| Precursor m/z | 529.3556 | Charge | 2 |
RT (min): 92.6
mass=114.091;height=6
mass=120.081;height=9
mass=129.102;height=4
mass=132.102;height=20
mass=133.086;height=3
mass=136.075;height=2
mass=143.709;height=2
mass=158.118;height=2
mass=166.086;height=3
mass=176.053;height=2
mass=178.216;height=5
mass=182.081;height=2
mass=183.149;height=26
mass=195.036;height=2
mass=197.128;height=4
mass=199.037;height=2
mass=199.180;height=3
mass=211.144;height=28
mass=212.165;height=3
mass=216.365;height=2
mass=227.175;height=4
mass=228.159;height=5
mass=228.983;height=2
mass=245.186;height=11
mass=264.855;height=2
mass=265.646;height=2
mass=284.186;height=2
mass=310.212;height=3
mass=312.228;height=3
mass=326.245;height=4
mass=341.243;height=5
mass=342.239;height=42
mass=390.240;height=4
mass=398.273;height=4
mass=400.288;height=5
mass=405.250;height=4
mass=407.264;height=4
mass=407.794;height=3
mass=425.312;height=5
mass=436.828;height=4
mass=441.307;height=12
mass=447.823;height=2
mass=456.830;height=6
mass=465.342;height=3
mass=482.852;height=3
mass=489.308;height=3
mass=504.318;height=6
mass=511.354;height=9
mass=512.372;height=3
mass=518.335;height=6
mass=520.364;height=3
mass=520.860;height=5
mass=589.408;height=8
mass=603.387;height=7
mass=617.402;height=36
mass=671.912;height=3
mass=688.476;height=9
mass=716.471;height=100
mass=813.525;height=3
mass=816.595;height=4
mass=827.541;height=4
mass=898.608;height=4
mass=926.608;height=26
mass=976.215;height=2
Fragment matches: 114.091 y1-H2O | 132.102 y1 | 136.075 imm. Y | 183.149 internal PL-CO | 197.128 internal VP | 211.144 internal PL | 227.175 y2-H2O | 245.186 y2 | 310.212 internal VPL | 312.228 internal LVV | 326.245 internal ILV | 342.239 y3 | 390.240 internal YIL | 405.250 b3 | 407.264 b7++ | 425.312 internal ILVV | 441.307 y4 | 489.308 internal YILV | 518.335 b4 | 589.408 a5 | 617.402 b5 | 688.476 a6 | 716.471 b6 | 813.525 b7 | 898.608 a8 | 926.608 b8
Interpretation: KYILVVPLI (very high, 99%)
Modified residues: none
Elemental formula: C54H92N10O11
Error: +1.8 ppm
Share of listed intensity explained: 73%
Bond coverage: 6 of 8
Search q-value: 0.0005
Protein's organism: Homo sapiens
Measured neutral mass: 1056.697 Da
Order not shown by the fragments: K1-I3

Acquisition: Sample species: Homo sapiens. The peptides were analyzed without enzymatic digestion. Data were collected with HCD fragmentation on Orbitrap Fusion Lumos.